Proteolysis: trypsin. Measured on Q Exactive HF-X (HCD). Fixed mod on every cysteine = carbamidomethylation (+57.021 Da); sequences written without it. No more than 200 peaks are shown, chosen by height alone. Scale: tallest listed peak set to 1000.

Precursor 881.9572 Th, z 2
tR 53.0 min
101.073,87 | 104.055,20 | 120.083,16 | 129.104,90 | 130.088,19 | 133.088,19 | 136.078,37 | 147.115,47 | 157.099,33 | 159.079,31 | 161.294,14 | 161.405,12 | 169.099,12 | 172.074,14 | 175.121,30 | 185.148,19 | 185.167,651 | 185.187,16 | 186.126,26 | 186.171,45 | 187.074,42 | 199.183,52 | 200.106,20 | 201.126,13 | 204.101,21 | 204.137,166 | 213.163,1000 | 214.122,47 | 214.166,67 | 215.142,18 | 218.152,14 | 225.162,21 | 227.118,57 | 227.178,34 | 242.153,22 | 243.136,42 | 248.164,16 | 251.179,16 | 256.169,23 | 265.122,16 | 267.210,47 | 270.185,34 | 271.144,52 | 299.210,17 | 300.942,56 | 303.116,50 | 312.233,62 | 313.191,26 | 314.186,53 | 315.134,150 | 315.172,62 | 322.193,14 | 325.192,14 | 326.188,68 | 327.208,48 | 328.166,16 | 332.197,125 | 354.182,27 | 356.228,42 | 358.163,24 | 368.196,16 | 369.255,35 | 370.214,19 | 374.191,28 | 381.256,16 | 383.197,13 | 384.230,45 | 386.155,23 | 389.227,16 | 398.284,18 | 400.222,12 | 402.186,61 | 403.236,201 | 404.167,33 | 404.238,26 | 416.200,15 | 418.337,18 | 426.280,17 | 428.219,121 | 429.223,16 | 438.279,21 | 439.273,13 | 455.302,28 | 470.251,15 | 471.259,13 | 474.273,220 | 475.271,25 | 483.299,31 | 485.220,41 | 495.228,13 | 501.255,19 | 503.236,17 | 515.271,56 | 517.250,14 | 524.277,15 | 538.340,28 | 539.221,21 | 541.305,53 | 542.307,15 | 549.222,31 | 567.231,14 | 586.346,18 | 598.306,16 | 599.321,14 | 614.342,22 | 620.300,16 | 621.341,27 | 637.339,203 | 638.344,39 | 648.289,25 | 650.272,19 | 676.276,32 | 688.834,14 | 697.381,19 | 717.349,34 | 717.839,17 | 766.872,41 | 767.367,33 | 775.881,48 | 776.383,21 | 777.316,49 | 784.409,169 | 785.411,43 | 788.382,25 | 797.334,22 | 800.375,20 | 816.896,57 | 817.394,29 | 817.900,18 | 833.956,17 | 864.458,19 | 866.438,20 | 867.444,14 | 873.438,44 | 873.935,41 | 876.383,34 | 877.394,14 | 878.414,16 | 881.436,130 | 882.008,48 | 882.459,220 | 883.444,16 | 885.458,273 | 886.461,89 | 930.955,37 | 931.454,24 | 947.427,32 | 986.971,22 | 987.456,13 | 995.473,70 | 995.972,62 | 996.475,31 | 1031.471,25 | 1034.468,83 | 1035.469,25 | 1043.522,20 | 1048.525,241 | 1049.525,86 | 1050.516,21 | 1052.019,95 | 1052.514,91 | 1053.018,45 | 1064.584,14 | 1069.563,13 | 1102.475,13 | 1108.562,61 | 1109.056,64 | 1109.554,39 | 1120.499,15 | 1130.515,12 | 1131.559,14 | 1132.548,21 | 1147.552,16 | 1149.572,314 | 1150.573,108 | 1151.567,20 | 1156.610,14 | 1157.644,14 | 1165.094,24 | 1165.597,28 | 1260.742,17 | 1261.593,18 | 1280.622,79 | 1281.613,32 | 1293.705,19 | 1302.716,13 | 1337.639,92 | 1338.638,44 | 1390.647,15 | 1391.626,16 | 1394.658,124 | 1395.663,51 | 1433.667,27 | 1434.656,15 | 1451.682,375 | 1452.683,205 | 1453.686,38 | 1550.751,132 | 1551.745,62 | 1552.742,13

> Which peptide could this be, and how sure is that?
1) VLVGGGMTYTFYAAQGK (very high)

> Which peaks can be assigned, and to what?
147.115: y1, 204.137: y2, 332.197: y3, 403.236: y4, 474.273: y5, 637.339: y6, 784.409: y7, 885.458: y8, 1048.525: y9, 1149.572: y10, 1280.622: y11, 1337.639: y12, 1394.658: y13, 1451.682: y14, 1550.751: y15, 775.881: y15++, 213.163: b2, 312.233: b3, 369.255: b4, 426.280: b5, 483.299: b6, 614.342: b7, 129.104: y1-H2O, 130.088: y1-NH3, 186.126: y2-H2O, 314.186: y3-H2O, 315.172: y3-NH3, 1131.559: y10-H2O, 1132.548: y10-NH3, 688.834: y13-H2O++, 1433.667: y14-H2O, 766.872: y15-H2O++, 697.381: b8-H2O, 1108.562: b11-H2O, 185.167: a2, 398.284: a5, 455.302: a6, 586.346: a7, 873.438: p-NH3++, 157.099: internal VG, 172.074: internal GGG, 200.106: internal AQ, 214.122: internal VGG, 265.122: internal TY, 270.185: internal LVG, 271.144: internal AAQ, 303.116: internal GGGM, 327.208: internal LVGG, 328.166: internal AAQG, 101.073: imm. Q, 104.055: imm. M, 120.083: imm. F, 136.078: imm. Y, 186.171: a2 isotope, 214.166: b2 isotope, 404.238: y4 isotope, 638.344: y6 isotope, 776.383: y15++ isotope, 785.411: y7 isotope, 873.935: p-NH3++ isotope, 886.461: y8 isotope, 1049.525: y9 isotope, 1150.573: y10 isotope, 1151.567: y10 2nd isotope, 1338.638: y12 isotope, 1395.663: y13 isotope, 1452.683: y14 isotope, 1453.686: y14 2nd isotope, 1551.745: y15 isotope, 1552.742: y15 2nd isotope

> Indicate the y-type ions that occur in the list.
y1, y2, y3, y4, y5, y6, y7, y8, y9, y10, y11, y12, y13, y14 and y15.